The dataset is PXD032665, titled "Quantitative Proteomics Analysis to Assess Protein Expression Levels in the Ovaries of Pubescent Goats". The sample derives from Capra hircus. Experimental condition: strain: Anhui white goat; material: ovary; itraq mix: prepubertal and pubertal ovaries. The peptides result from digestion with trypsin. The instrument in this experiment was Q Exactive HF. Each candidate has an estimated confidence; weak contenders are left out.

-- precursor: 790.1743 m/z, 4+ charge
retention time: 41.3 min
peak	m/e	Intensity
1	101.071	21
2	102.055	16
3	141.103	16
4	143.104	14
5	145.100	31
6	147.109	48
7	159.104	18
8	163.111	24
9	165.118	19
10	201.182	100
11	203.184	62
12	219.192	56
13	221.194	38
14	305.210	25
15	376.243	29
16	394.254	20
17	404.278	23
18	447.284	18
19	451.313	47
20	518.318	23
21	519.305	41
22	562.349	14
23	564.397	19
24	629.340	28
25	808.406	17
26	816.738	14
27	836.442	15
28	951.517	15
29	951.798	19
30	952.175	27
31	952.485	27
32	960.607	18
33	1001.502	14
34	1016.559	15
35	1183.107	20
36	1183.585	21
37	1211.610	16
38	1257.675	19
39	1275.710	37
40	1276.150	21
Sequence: none found
Neutral mass: 3156.668 Da